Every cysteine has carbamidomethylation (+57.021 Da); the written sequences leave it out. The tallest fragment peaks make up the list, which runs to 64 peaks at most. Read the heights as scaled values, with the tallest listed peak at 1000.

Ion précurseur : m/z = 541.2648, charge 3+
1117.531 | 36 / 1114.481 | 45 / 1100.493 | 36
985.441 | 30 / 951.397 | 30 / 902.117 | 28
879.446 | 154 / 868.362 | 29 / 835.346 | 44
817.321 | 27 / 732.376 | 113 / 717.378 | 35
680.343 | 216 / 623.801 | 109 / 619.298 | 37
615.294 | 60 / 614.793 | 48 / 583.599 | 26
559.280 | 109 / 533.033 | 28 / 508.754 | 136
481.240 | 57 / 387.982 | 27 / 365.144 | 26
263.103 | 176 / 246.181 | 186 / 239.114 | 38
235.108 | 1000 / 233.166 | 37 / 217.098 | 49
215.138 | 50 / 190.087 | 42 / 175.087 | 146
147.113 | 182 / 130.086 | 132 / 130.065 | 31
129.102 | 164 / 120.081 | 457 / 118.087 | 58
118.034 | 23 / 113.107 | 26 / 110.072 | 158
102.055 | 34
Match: DFLETHFLDEEVK, 99%
Formula: C74H108N16O25
Calculated mass: 1620.7672 Da
Protein's organism: Homo sapiens
Neutral mass: 1620.773 Da
Order not shown by the fragments: D1-F2, D9-E11
Peak labels: 147.11 [y1], 246.18 [y2], 619.30 [y5], 732.38 [y6], 879.45 [y7], 508.75 [y8(2+)], 559.28 [y9(2+)], 623.80 [y10(2+)], 680.34 [y11(2+)], 263.10 [b2], 129.10 [y1-H2O], 130.09 [y1-NH3], 614.79 [y10-H2O(2+)], 235.11 [a2], 239.11 [TH internal], 481.24 [LETH internal], 102.06 [immonium E], 110.07 [immonium H], 120.08 [immonium F], 615.29 [y10-H2O(2+) 13C]

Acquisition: Material from Homo sapiens was analysed. Sample details: method: Q Exactive, LC-MS/MS. Fragmentation type: HCD.